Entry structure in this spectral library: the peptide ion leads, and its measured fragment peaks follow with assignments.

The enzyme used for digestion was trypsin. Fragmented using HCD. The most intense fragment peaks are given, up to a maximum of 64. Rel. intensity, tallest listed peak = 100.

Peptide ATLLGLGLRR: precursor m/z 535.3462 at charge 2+
    74.06 : 5 imm T
    84.08 : 6
    86.09 : 2
    86.10 : 100 imm L/I
    86.10 : 2
    86.10 : 2
    92.68 : 6
    100.08 : 6
    112.09 : 12 imm R-NH3
    115.09 : 2
    120.08 : 4
    127.09 : 2
    129.10 : 5
    136.08 : 3
    138.09 : 2
    143.12 : 2 internal LG-CO
    145.10 : 10 a(2)+
    155.08 : 8 b(2)-H2O+
    171.11 : 3 internal LG
    173.09 : 20 b(2)+
    175.12 : 51 y(1)+
    187.14 : 9 internal TL-CO
    199.18 : 5 internal LL-CO
    215.14 : 6 internal TL
    227.18 : 3 internal LL
    268.17 : 39 b(3)-H2O+
    284.20 : 2 internal LLG
    286.18 : 8 b(3)+
    299.06 : 11
    325.19 : 2
    336.22 : 5 y(6)++
    343.20 : 2
    345.23 : 1
    359.03 : 2
    392.76 : 10 y(7)++
    415.04 : 4
    449.30 : 10 y(8)++
    484.30 : 9 y(4)-NH3+
    497.32 : 6
    499.83 : 7 y(9)++
    501.32 : 6 y(4)+
    503.11 : 2
    513.33 : 8
    515.33 : 7
    517.83 : 2
    526.34 : 11 prec-H2O++
    597.38 : 4 y(5)-NH3+
    610.40 : 3
    611.40 : 6
    614.41 : 2 y(5)+
    628.42 : 4
    629.41 : 5
    636.40 : 1
    654.30 : 2
    654.41 : 31 y(6)-NH3+
    671.43 : 15 y(6)+
    724.48 : 4
    742.50 : 1
    767.49 : 17 y(7)-NH3+
    784.52 : 8 y(7)+
    880.57 : 5 y(8)-NH3+
    895.58 : 6 b(9)+
    896.57 : 4
    913.58 : 9
Confidence: 0.99

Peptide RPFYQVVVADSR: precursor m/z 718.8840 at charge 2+
    110.07 : 4
    112.09 : 7 imm R-NH3
    115.09 : 3
    116.07 : 3
    120.08 : 4 imm F
    130.06 : 3
    130.63 : 2
    136.08 : 5 imm Y
    138.09 : 3
    157.11 : 7 y(1)-H2O+
    158.09 : 5 y(1)-NH3+
    175.12 : 16 y(1)+
    217.13 : 18
    237.13 : 3 b(2)-NH3+
    245.13 : 18 y(2)-NH3+
    253.07 : 45
    262.15 : 100 y(2)+
    281.07 : 49
    286.15 : 3
    303.18 : 3
    378.12 : 6
    392.19 : 3
    497.20 : 7
    517.77 : 11
    525.19 : 8
    533.76 : 10
    542.30 : 4
    574.27 : 7
    643.35 : 11
    644.26 : 2
    657.80 : 50
    672.26 : 3
    673.79 : 59
    675.32 : 12 b(5)-NH3+
    689.36 : 3
    692.35 : 3 b(5)+
    709.88 : 11 prec-H2O++
    710.37 : 17 prec-NH3++
    745.42 : 2 y(7)+
    746.40 : 3
    755.29 : 2
    763.42 : 2
    774.39 : 1 b(6)-NH3+
    790.42 : 12
    822.39 : 12
    862.49 : 2 a(7)+
    873.47 : 3 y(8)+
    890.49 : 3 b(7)+
    917.46 : 2
    937.48 : 7
    961.56 : 2 a(8)+
    969.46 : 6
    989.56 : 2 b(8)+
    1034.54 : 19
    1066.51 : 16
    1084.52 : 3
    1086.62 : 3
    1103.66 : 5
    1157.60 : 3 b(10)-H2O+
    1158.59 : 9 b(10)-NH3+
    1175.62 : 43 b(10)+
    1183.60 : 2 y(10)+
    1280.66 : 8 y(11)+
    1281.65 : 3
Confidence: 0.99